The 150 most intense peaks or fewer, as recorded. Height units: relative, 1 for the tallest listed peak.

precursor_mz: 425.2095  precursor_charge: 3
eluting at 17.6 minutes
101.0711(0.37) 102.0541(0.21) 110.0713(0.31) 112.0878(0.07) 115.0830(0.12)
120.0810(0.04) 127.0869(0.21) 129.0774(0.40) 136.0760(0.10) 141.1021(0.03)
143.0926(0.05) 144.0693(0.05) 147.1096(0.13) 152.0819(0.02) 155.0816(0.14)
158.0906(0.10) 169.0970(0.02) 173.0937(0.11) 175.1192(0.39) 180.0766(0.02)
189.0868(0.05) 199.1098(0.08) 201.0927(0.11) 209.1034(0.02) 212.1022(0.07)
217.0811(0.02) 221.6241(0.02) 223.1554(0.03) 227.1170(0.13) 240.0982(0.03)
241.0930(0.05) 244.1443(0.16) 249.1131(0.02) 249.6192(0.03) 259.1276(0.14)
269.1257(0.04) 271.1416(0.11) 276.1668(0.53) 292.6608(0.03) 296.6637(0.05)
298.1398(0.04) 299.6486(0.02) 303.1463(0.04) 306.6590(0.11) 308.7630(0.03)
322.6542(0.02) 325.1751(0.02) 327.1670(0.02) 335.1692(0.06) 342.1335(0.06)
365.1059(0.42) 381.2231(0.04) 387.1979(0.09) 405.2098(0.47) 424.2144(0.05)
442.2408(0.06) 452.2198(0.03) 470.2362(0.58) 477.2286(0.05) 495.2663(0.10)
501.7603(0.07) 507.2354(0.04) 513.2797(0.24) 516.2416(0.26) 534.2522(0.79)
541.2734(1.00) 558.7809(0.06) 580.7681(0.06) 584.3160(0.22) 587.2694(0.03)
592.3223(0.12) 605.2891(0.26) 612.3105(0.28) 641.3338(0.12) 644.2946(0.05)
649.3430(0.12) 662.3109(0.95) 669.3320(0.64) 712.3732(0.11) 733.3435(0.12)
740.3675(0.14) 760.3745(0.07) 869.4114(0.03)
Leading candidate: SRPEAAGAEETR - very strong
PTMs: none; Formula: C50H84N18O21; Calculated mass: 1272.6058 Da; Error: +0.6 ppm; Cleavages seen: 8 of 11; From protein: Mannosyltransferase (ALG9, A0A8V0ZKG9); Position in protein: 30-41; Species: Gallus gallus; Observed mass: 1272.607 Da; Residues whose order the peaks leave open: S1-E4
Fragment ions:
175.1192	y1
276.1668	y2
405.2098	y3
534.2522	y4
605.2891	y5
303.1463	y5^2
662.3109	y6
733.3435	y7
470.2362	b4
541.2734	b5
271.1416	b5^2
612.3105	b6
306.6590	b6^2
669.3320	b7
335.1692	b7^2
740.3675	b8
869.4114	b9
158.0906	y1-NH3
387.1979	y3-H2O
516.2416	y4-H2O
644.2946	y6-H2O
322.6542	y6-H2O^2
507.2354	y10-NH3^2
227.1170	b2-NH3
442.2408	a4
513.2797	a5
584.3160	a6
641.3338	a7
712.3732	a8
298.1398	internal-PEA
102.0541	immonium E
112.0878	immonium R-NH3

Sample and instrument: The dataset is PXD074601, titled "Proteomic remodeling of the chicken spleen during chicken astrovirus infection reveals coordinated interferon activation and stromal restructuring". The origin of the sample is Gallus gallus. Experimental condition: strain: specific-pathogen-free White Leghorn; material: spleen; time: 4 days post-infection. Digestion was done with trypsin. Source instrument: Q Exactive.